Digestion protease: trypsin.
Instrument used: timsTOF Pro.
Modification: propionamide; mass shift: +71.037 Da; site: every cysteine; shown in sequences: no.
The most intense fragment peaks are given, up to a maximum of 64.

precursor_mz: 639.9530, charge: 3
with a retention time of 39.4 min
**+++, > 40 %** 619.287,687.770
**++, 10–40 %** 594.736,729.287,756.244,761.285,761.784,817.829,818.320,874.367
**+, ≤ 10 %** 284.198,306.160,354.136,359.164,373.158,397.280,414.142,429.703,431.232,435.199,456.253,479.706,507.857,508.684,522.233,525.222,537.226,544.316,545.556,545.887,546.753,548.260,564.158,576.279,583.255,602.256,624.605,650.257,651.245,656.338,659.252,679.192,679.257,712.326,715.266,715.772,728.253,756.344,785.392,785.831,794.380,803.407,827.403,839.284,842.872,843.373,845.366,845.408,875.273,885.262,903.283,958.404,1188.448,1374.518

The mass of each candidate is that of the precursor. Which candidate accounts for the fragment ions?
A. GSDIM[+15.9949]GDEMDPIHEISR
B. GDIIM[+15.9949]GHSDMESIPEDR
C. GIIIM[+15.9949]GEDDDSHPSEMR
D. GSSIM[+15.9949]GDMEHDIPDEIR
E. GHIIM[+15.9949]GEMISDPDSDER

C, that is, GIIIM[+15.9949]GEDDDSHPSEMR. Counting the matched b and y ions gives 0 for A, 2 for B, 21 for C, 0 for D and 0 for E.

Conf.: 99%
What each peak is:
- y2 +MR, 306.16
- y3 +E, 435.20
- y4 +S, 522.23
- y5 +P, 619.29
- y6 +H, 756.34
- y7 +S, 843.37
- y8 +D, 958.40
- y8++, 479.71
- y9++ +D, 537.23
- y10 +D, 1188.45
- y10++, 594.74
- y11++ +E, 659.25
- y12 +G, 1374.52
- y12++, 687.77
- y13++ +M[+15.9949], 761.29
- y14++ +I, 817.83
- y14+++, 545.56
- y15++ +I, 874.37
- b3 +GII, 284.20
- b4 +I, 397.28
- b5 +M[+15.9949], 544.32
- b8 +GED, 845.41
- y5-NH3, 602.26
- y11-H2O++, 650.26
- y12-NH3++, 679.26
- y13-CH4SO++, 729.29
- y14-CH4SO++, 785.83
- b8-H2O, 827.40
- int(IIM[+15.9949]G), 431.23
- y14+++ 13C, 545.89
- y13++ 13C, 761.78